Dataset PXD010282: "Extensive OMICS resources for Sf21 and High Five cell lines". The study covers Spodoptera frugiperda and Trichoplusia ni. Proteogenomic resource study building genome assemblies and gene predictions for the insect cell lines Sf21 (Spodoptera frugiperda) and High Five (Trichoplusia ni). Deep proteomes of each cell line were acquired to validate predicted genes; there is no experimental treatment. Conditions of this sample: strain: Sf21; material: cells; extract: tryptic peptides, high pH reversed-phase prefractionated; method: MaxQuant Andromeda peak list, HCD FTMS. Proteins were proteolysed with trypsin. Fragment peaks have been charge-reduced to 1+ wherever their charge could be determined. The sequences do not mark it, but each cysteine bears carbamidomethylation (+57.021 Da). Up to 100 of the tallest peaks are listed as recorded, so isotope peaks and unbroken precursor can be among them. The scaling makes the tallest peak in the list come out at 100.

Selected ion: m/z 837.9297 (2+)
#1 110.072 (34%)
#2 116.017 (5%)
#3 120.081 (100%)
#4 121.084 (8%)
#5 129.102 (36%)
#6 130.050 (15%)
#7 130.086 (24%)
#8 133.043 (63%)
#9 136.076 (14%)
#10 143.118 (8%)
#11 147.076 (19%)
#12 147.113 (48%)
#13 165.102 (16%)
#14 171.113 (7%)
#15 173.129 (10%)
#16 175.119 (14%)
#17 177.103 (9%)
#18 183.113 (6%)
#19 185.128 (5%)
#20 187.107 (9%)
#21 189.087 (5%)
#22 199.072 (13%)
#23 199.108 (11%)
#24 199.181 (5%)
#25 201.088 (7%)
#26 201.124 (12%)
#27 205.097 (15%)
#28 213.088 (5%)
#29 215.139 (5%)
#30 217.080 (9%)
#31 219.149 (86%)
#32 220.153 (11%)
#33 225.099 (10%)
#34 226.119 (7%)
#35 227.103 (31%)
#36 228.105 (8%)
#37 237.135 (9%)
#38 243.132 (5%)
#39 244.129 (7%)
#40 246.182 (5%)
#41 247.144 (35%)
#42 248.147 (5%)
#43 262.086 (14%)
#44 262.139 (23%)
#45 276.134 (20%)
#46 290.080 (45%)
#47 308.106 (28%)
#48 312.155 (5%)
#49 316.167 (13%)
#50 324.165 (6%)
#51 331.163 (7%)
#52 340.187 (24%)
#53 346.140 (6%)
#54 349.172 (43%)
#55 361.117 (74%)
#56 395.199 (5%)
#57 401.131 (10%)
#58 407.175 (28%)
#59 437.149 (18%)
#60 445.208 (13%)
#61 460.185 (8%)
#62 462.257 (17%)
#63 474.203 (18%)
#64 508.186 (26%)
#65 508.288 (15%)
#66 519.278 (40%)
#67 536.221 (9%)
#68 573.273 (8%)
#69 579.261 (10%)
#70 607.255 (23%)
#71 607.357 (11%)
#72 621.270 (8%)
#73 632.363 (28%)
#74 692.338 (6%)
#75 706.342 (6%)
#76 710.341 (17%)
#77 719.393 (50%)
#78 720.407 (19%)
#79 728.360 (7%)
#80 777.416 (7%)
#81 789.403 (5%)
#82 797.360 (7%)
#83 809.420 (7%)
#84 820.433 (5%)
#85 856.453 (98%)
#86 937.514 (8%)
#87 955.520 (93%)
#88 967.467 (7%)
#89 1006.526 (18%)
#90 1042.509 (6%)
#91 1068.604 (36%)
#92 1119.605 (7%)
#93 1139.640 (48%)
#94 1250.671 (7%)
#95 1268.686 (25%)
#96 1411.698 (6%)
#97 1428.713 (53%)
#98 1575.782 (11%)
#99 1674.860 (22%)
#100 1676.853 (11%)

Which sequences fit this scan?
VFCEAIVHSLGLSDK
Conf.: almost certain

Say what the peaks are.
mz,ion
147.11,y1
262.14,y2
349.17,y3
462.26,y4
519.28,y5
632.36,y6
719.39,y7
856.45,y8
955.52,y9
1068.60,y10
1139.64,y11
1268.69,y12
1428.71,y13
1575.78,y14
247.14,b2
407.18,b3
536.22,b4
607.26,b5
129.10,y1-H2O
130.09,y1-NH3
244.13,y2-H2O
331.16,y3-H2O
937.51,y9-H2O
1250.67,y12-H2O
1411.70,y13-NH3
706.34,y13-NH3^2
219.15,a2
579.26,a5
1674.86,parent
143.12,int LG-CO
171.11,int LG
173.13,int SL-CO
183.11,int SL-H2O
185.13,int AI
201.09,int EA
201.12,int SL
225.10,int HS
237.14,int VH
262.09,int CE-CO
290.08,int CE
308.11,int FC
324.17,int VHS
361.12,int CEA
437.15,int FCE
474.20,int CEAI
508.19,int FCEA
110.07,imm. H
120.08,imm. F
133.04,imm. C(cam)
121.08,imm. F M+1
220.15,a2 M+1
248.15,b2 M+1

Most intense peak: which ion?
mz=120.081; ion=imm. F; description=the immonium ion of phenylalanine

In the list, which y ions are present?
y1, y2, y3, y4, y5, y6, y7, y8, y9, y10, y11, y12, y13 and y14.

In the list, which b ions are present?
b2, b3, b4 and b5.